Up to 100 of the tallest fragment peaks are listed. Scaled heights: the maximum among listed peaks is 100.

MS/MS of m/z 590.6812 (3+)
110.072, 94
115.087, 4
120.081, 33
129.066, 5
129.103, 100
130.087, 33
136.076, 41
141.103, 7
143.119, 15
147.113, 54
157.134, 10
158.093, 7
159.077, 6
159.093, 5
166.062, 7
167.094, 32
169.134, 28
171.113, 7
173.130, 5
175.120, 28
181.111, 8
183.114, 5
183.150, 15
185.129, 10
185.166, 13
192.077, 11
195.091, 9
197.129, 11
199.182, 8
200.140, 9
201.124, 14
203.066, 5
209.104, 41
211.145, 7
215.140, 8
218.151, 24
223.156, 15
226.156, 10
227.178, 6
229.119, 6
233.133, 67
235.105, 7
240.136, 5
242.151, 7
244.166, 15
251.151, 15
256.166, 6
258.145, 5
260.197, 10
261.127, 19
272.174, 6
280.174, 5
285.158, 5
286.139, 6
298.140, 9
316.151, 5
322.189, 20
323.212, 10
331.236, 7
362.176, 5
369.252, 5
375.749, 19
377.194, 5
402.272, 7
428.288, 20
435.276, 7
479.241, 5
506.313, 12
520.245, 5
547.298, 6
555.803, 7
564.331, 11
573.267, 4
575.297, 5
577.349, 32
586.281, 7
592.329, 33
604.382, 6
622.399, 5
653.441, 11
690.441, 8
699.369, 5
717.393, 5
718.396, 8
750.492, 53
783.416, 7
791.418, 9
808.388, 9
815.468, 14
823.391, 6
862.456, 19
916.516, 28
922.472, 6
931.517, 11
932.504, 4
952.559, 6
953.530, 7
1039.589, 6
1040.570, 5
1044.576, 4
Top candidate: AHLLAALQSDPPKPIAK
ID confidence: very high, 99%
Modifications: none
Calculated monoisotopic mass: 1769.0200 Da
Precursor mass error: +1.0 ppm
Explained intensity: 42%
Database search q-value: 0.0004
Observed mass: 1769.022 Da
Order not fixed by the main ion series: A1-H2, L7-Q8, S9-D10, P12-K13
Fragment ions:
y1-H2O	129.103
imm H	110.072
y1	147.113
y7	750.492
b2	209.104
y1-NH3	130.087
b6	577.349
y2	218.151
y4	428.288
b3	322.189
y7^2+	375.749
y2-NH3	201.124
b5	506.313
y6	653.441
internal PPK	323.212
y2-H2O	200.140
a2	181.111
y3	331.236
b4	435.276
internal PPKPIA	604.382
y9	952.559
internal LAA	256.166
internal LLAA	369.252
b6-H2O^2+	280.174

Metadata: Enzyme: trypsin. Fragmentation type: HCD.